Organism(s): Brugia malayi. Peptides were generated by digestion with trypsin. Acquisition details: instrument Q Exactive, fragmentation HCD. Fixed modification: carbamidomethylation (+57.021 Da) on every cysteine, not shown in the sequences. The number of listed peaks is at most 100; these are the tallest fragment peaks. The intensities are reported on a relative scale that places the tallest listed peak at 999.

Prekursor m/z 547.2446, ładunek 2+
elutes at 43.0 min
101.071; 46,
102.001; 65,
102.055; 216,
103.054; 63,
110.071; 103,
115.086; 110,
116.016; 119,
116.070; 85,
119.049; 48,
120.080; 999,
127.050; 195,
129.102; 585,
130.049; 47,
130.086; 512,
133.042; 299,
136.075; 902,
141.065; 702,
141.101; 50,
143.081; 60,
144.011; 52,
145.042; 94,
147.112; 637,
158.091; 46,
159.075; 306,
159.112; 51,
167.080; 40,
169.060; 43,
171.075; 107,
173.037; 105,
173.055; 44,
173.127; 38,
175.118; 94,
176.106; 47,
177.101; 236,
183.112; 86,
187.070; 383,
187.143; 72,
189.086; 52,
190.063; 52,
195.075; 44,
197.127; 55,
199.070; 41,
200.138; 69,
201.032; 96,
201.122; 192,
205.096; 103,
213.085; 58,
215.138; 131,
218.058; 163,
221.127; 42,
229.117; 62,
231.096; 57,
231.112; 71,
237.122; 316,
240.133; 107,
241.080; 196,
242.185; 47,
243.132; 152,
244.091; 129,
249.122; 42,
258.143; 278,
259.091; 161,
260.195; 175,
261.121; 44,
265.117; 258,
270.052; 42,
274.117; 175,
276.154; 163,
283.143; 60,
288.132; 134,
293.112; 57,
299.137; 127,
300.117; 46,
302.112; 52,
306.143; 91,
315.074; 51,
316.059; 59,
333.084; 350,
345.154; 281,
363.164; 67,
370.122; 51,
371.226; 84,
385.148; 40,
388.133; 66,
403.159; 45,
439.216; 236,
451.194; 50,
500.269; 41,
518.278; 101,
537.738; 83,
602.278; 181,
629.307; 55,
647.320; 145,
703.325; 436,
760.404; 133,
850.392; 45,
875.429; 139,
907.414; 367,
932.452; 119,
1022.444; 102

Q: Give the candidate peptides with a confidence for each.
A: ADGFTYYEK
P(correct): 99%

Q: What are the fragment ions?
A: 120.080 [imm. F], 136.075 [imm. Y], 147.112 [y(1)], 129.102 [y(1)-18], 130.086 [y(1)-17], 703.325 [y(5)], 187.070 [b(2)], 907.414 [y(7)], 159.075 [a(2)], 258.143 [y(2)-18], 439.216 [y(3)], 102.055 [imm. E], 602.278 [y(4)], 276.154 [y(2)], 288.132 [GFT-18 internal], 244.091 [b(3)], 1022.444 [y(8)], 306.143 [GFT internal], 850.392 [y(6)], 169.060 [b(2)-18]

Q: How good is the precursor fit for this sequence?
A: Theoretical m/z 547.2455; mass error -1.6 ppm.

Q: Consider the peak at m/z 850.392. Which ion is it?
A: The m/z 850.392 peak is y(6), meaning the last 6 residues (FTYYEK), charge 1+.

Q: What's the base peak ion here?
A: m/z 120.080 represents imm. F, namely the immonium ion of phenylalanine.